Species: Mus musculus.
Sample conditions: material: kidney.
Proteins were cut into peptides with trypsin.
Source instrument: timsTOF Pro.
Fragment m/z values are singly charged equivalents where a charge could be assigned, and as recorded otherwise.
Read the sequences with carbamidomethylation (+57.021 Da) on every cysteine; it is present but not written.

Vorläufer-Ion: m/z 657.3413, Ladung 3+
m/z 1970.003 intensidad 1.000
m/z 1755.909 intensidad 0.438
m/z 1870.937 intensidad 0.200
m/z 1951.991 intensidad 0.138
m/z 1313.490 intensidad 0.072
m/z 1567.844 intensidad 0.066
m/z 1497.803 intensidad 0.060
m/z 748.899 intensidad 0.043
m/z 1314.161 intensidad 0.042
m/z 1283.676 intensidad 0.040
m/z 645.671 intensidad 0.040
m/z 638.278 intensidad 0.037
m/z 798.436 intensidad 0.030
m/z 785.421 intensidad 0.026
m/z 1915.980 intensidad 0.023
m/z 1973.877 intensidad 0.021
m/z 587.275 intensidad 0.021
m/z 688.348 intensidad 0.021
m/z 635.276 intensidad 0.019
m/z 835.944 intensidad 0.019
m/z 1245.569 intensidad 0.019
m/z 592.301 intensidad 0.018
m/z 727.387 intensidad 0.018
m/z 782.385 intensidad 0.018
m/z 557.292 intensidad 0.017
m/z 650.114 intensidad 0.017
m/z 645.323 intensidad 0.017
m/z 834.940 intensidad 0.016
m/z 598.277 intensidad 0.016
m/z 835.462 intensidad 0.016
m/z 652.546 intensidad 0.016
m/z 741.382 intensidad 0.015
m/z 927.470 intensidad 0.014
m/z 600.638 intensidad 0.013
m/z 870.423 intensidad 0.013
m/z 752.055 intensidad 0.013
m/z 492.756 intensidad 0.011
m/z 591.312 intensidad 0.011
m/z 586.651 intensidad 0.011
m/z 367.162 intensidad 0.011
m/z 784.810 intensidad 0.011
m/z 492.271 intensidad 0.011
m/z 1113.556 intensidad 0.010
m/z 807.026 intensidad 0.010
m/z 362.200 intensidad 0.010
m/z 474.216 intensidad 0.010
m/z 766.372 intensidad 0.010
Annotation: 741.382 -> y6, 870.423 -> y7, 592.301 -> y10^2, 748.899 -> y12^2, 1567.844 -> y13, 834.940 -> y14^2, 1755.909 -> y15, 1870.937 -> y16, 474.216 -> b5, 688.348 -> b6, 927.470 -> y16-NH3^2, 1970.003 -> p
ID: VDSTAK(hib)VAEIEHAEKEK (0.90)
Molecular formula: C84H140N22O32 | Error: +0.8 ppm | Intensity explained: 68% | Bonds covered: 9 of 16 | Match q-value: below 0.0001 | Taxon: Mus musculus | Residues whose order the peaks leave open: A8-I10, H12-K17